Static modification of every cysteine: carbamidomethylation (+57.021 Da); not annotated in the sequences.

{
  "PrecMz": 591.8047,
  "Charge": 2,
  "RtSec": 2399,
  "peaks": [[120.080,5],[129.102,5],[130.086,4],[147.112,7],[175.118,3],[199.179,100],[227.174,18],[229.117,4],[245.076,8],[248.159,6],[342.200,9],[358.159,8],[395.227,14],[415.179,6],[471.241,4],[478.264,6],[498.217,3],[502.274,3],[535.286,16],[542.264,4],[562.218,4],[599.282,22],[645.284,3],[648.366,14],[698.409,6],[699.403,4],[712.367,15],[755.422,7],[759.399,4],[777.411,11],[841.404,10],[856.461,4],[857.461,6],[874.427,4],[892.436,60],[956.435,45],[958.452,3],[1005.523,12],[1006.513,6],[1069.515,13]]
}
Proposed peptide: IIDELGM(+15.99)FTK
Assignment confidence: almost certain
Modified residues: oxidation on M7 | Monoisotopic mass: 1181.6002 Da | Explained intensity: 87% | Cleavages seen: 9 of 9 | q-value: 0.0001 | Residues whose order the peaks leave open: none
Labelled peaks:
mz,ion
147.112,y1
248.159,y2
395.227,y3
542.264,y4
599.282,y5
712.367,y6
841.404,y7
956.435,y8
1069.515,y9
227.174,b2
342.200,b3
471.241,b4
129.102,y1-H2O
130.086,y1-NH3
478.264,y4-CH4SO
535.286,y5-CH4SO
648.366,y6-CH4SO
777.411,y7-CH4SO
892.436,y8-CH4SO
1005.523,y9-CH4SO
199.179,a2
229.117,int. ID
245.076,int. DE
358.159,int. IDE
415.179,int. DELG
120.080,F immonium

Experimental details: Peptides were generated by digestion with trypsin. The fragmentation method was HCD, and the measurements were made on Orbitrap Exploris 480.